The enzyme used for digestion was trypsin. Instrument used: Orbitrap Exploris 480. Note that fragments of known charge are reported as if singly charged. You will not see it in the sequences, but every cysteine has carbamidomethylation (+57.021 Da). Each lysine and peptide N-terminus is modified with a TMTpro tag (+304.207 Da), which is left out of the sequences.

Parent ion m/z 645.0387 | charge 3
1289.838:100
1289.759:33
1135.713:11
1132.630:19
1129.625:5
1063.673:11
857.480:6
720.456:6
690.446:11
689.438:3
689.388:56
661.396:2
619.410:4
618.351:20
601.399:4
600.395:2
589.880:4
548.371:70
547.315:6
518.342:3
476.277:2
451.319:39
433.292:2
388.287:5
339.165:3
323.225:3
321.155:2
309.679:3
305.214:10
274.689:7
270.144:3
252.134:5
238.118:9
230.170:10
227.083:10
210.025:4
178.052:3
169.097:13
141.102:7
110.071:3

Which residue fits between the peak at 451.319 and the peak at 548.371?
Delta = 97.052; match: proline (P) (residue mass 97.053).

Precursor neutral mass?
1932.094 Da, from (m/z − 1.00728) × 3.

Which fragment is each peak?
252.134 (PAT-H2O internal), 270.144 (PAT internal), 274.689 (y2^2), 305.214 (tag ion), 451.319 (y1), 476.277 (b2), 547.315 (b3), 548.371 (y2), 618.351 (b4), 661.396 (a5), 689.388 (b5), 857.480 (b7)

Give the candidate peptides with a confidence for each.
1. GNAAAPASAPATTPK, high

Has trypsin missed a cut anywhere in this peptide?
There are none.